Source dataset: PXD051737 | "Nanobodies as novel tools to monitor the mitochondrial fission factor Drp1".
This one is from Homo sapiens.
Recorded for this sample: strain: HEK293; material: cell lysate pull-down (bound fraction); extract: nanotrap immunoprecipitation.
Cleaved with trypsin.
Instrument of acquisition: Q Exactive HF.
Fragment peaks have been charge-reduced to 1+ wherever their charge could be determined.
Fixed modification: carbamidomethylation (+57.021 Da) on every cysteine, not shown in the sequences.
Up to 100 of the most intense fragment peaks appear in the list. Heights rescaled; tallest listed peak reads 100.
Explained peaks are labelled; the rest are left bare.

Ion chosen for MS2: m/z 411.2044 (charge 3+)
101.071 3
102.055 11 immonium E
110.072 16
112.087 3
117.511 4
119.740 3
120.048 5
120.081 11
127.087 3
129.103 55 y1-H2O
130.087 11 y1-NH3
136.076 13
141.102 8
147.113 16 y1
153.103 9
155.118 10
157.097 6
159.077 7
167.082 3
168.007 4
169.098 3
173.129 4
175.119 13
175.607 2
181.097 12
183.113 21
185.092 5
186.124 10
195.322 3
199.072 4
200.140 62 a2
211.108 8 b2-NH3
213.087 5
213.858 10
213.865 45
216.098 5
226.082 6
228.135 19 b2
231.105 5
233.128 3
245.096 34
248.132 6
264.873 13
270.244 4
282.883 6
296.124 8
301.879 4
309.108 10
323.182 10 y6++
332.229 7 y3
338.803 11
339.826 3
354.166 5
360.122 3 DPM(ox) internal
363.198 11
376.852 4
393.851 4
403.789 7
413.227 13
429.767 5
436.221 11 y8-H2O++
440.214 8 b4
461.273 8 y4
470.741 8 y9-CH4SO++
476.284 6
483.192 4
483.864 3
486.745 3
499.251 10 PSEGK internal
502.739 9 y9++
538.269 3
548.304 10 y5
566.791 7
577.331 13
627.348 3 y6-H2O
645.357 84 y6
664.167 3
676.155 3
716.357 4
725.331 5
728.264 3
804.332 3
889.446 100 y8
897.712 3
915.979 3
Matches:
#1 NLDPM(ox)PSEGKK - near certain, 99%
Theoretical neutral mass: 1230.5914 Da
Mass error: -0.1 ppm
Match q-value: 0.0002
Precursor neutral mass: 1230.591 Da